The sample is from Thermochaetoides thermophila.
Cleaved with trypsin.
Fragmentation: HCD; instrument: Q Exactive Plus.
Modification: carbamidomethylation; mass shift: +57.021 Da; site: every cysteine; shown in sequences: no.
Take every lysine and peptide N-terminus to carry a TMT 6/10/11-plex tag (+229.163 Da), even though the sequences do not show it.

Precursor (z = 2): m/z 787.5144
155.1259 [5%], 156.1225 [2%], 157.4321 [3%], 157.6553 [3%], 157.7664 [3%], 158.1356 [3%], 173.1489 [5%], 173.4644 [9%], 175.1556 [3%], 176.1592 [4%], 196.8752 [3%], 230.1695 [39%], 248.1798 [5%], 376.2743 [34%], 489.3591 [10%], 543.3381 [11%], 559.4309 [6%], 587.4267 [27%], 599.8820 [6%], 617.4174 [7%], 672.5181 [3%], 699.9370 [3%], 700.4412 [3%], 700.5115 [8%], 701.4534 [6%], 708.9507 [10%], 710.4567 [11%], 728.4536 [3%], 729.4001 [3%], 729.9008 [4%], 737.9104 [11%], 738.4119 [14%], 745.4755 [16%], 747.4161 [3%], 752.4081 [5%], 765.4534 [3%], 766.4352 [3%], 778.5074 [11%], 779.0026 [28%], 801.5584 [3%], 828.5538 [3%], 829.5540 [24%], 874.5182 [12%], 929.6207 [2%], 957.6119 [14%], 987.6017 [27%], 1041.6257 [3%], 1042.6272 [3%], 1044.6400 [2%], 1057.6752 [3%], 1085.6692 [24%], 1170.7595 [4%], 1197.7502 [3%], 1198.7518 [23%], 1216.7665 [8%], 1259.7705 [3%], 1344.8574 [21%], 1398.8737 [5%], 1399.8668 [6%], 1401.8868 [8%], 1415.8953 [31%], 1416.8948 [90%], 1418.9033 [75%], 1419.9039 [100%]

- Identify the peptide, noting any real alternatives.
  * KLEQQIK | near certain, 99%

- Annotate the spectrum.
  376.2743 y1, 489.3591 y2, 617.4174 y3, 745.4755 y4, 874.5182 y5, 987.6017 y6, 587.4267 b1, 700.5115 b2, 829.5540 b3, 957.6119 b4, 1085.6692 b5, 543.3381 b5++, 1198.7518 b6, 599.8820 b6++, 728.4536 y4-NH3, 559.4309 a1, 672.5181 a2, 801.5584 a3, 929.6207 a4, 1057.6752 a5, 1170.7595 a6, 778.5074 prec-H2O++, 779.0026 prec-NH3++, 230.1695 whole tag

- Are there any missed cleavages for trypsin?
  After K1; 1 in total.

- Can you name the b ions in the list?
  b1, b2, b3, b4, b5 and b6.

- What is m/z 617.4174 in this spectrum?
  The ion at m/z 617.4174 is y3, corresponding to the last 3 residues (QIK), charge 1+.

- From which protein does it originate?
  26S proteasome regulatory subunit 7 homolog (CTHT_0054470, G0SBR1, Chaetomium thermophilum), residues 47 to 53.